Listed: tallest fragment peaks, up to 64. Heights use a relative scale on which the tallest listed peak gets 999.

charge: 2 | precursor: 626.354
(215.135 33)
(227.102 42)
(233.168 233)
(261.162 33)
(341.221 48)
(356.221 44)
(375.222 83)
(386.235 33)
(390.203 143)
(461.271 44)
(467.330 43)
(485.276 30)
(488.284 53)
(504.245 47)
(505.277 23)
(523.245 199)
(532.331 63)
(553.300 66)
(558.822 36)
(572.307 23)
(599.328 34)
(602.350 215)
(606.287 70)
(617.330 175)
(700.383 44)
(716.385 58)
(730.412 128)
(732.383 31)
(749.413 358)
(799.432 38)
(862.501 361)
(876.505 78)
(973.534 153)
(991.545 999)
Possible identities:
1. FIELFNILDK 99%
Elemental formula: C61H94N12O16 | Monoisotopic mass: 1250.6911 Da | Explained intensity: 67% | Bond coverage: 5 of 9 | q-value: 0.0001 | Measured neutral mass: 1250.693 Da | Stretches of unproven order: F1-I2, N6-I7, L8-K10
Fragment assignments: 375.22 y3 | 602.35 y5 | 749.41 y6 | 862.50 y7 | 991.55 y8 | 261.16 b2 | 390.20 b3 | 732.38 y6-NH3 | 485.28 b4-H2O | 973.53 b8-NH3 | 233.17 a2 | 488.28 int LFNI | 504.25 int ELFN

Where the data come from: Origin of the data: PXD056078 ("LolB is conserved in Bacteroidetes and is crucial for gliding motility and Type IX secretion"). Species: Flavobacterium johnsoniae. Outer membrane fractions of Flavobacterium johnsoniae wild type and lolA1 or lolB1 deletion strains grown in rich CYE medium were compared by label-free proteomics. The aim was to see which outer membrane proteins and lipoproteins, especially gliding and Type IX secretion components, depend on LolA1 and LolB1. Digestion enzyme: trypsin. The mass spectrometer used for acquisition was timsTOF Pro.